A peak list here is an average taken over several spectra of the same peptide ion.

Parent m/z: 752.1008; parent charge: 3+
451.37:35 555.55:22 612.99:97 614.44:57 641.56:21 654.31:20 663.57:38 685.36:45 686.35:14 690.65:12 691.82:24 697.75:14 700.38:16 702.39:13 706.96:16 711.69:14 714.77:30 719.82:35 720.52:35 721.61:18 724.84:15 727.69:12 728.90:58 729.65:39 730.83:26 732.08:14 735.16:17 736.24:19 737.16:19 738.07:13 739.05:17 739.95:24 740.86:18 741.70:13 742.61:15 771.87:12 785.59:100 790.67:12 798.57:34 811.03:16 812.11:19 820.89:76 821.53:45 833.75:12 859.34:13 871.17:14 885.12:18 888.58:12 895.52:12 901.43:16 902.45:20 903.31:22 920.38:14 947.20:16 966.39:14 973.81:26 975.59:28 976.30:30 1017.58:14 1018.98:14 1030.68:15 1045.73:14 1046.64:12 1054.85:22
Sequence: (+304.21)-K(+304.21)TAAEDTMLAYK(+304.21)
Assignment confidence: 0.50
Next best: (+304.21)-K(+304.21)TAAEDTMIAYK(+304.21) (0.50)
I/L variants: identical fragment masses.
Peaks accounted for for the first candidate: 451.37 y_1+; 614.44 y_2+; 685.36 y_3+; 798.57 y_4+; 1030.68 y_6+; 555.55 b_5++; 612.99 b_6++; 663.57 b_7++; 728.90 b_8++; 785.59 b_9++; 820.89 b_10++; 902.45 b_11++; 686.35 y_3+ isotope

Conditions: Sample species: Arabidopsis thaliana. Precursor fragmentation: CID. Low-resolution MS/MS; allow 0.5 m/z on fragment masses.